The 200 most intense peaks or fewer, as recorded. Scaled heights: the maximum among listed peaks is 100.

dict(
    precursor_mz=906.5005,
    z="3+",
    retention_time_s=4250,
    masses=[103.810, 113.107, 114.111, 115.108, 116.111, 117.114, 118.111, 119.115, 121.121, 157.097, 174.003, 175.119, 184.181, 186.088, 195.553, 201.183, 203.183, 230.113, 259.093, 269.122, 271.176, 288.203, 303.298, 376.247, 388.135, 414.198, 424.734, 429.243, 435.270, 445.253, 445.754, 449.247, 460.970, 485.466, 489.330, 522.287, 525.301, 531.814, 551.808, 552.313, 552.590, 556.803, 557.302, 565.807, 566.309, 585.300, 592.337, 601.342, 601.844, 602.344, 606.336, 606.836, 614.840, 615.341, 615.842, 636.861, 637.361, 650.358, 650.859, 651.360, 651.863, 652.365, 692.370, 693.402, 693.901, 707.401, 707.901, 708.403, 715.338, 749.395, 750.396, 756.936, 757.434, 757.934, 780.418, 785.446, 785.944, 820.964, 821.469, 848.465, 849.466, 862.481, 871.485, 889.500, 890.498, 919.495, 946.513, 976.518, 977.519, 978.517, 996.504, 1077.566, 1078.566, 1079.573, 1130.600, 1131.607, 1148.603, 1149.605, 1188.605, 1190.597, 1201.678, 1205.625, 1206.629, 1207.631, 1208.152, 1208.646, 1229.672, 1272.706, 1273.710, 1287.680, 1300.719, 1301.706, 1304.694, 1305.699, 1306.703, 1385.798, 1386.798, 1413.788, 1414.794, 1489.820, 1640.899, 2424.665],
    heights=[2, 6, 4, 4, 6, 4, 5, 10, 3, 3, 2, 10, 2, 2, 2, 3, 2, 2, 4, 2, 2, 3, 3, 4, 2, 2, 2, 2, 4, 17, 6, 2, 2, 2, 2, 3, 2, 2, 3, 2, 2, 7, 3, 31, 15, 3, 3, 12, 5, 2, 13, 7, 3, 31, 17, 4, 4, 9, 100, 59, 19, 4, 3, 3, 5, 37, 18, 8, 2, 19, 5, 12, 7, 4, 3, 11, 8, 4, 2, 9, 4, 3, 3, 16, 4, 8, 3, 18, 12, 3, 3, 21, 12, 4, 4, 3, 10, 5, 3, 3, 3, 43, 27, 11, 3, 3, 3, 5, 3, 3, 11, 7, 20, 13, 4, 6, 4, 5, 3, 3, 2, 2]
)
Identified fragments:
mz,ion
175.119,y1
288.203,y2
435.270,y3
692.370,y5
749.395,y6
848.465,y7
424.734,y7 2+
919.495,y8
976.518,y9
1077.566,y10
1148.603,y11
1205.625,y12
1304.694,y13
376.247,b1
489.330,b2
889.500,b5
445.253,b5 2+
946.513,b6
522.287,b7 2+
1130.600,b8
565.807,b8 2+
1229.672,b9
615.341,b9 2+
1300.719,b10
650.859,b10 2+
1413.788,b11
707.401,b11 2+
756.936,b12 2+
785.446,b13 2+
820.964,b14 2+
871.485,b15 2+
271.176,y2-NH3
1188.605,y12-NH3
556.803,b8-H2O 2+
606.336,b9-H2O 2+
862.481,b15-H2O 2+
1201.678,a9
1385.798,a11
157.097,internal VG
186.088,internal GQ
230.113,internal GAT
414.198,internal VGQE
113.107,reporter ion
114.111,reporter ion
115.108,reporter ion
116.111,reporter ion
117.114,reporter ion
118.111,reporter ion
119.115,reporter ion
121.121,reporter ion
445.754,b5 2+ M+1
557.302,b8-H2O 2+ M+1
566.309,b8 2+ M+1
606.836,b9-H2O 2+ M+1
615.842,b9 2+ M+1
651.360,b10 2+ M+1
651.863,b10 2+ M+2
652.365,b10 2+ M+3
707.901,b11 2+ M+1
708.403,b11 2+ M+2
750.396,y6 M+1
757.434,b12 2+ M+1
757.934,b12 2+ M+2
785.944,b13 2+ M+1
821.469,b14 2+ M+1
849.466,y7 M+1
890.498,b5 M+1
977.519,y9 M+1
978.517,y9 M+2
1078.566,y10 M+1
1079.573,y10 M+2
1131.607,b8 M+1
1149.605,y11 M+1
1206.629,y12 M+1
1207.631,y12 M+2
1305.699,y13 M+1
1306.703,y13 M+2
1386.798,a11 M+1
1414.794,b11 M+1
Leading candidate: [+304.2054]-ALREDGPSVAIVGATGAVGQEFLR (prob. 99%)
Precursor error: -0.7 ppm
Explained intensity: 86%
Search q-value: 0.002
Observed mass: 2716.480 Da

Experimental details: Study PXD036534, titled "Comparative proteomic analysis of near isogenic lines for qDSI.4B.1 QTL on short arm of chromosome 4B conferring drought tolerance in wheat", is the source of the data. The sample was prepared from Triticum aestivum. Sample conditions: strain: near-isogenic line pair qDSI.4B.1-8; material: flag leaf; time: 7 days after anthesis; fraction: 8. Cleaved with trypsin. Acquisition instrument: Q Exactive HF.